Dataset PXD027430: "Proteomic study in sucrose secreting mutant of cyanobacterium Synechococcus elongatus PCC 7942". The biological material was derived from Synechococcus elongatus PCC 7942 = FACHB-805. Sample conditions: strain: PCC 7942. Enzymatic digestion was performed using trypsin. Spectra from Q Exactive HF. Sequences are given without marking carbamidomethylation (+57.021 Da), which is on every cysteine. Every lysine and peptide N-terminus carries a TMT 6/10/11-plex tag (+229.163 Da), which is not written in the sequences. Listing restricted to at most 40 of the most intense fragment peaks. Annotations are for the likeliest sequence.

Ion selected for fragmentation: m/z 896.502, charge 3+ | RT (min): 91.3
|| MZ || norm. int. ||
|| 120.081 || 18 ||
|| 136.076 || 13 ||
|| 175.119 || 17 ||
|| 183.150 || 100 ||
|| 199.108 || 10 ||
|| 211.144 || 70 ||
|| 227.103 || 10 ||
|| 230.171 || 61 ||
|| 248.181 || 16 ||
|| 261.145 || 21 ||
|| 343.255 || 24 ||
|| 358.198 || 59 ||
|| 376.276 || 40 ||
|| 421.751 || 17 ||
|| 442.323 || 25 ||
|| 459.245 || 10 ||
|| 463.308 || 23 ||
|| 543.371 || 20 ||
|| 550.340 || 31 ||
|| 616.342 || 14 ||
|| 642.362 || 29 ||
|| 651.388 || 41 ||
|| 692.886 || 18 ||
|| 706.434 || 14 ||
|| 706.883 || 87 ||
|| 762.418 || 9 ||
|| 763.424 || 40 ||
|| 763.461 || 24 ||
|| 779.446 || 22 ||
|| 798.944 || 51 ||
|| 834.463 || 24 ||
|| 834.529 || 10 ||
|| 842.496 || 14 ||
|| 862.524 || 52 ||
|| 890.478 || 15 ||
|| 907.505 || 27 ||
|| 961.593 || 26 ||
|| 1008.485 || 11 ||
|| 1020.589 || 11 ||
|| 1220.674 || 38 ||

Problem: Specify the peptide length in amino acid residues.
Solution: Residue count: 20.

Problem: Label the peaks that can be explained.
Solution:
y1: 376.276
y2: 463.308
y3: 550.340
y4: 651.388
y5: 779.446
y6: 907.505
y7: 1020.589
b1: 343.255
b5: 842.496
b5++: 421.751
b9++: 642.362
b10++: 706.883
b11++: 763.424
b12++: 798.944
b13++: 834.463
y5-NH3: 762.418
y6-NH3: 890.478
whole tag: 230.171

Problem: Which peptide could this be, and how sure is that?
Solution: {"LDRIDELAQELAAIQQTSSK": "very strong, 99%"}